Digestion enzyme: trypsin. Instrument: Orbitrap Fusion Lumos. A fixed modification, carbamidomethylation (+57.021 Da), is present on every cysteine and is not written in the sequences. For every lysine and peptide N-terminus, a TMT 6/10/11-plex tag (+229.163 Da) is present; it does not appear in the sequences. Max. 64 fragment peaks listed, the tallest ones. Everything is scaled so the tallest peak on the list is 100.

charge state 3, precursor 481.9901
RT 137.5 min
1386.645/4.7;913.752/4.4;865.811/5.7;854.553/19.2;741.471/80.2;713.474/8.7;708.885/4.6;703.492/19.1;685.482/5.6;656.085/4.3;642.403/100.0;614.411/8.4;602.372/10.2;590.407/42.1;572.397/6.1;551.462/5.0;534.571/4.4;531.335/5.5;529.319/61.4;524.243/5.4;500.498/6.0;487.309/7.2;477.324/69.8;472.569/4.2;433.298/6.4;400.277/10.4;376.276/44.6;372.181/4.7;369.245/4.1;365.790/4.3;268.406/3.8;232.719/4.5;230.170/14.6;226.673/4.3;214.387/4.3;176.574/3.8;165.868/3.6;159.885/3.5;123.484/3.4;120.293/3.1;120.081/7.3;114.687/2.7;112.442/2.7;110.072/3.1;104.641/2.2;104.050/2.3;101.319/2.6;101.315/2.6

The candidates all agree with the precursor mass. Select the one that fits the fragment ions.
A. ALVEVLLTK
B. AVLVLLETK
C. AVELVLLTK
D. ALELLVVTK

(C)
For the b and y ions, the match counts are 7 for A, 3 for B, 9 for C and 2 for D.

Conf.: 99%
Peak labels:
  376.276 y1
  477.324 y2
  590.407 y3
  703.492 y4
  400.277 b2
  529.319 b3
  642.403 b4
  741.471 b5
  854.553 b6
  572.397 y3-H2O
  685.482 y4-H2O
  614.411 a4
  713.474 a5
  230.170 tag ion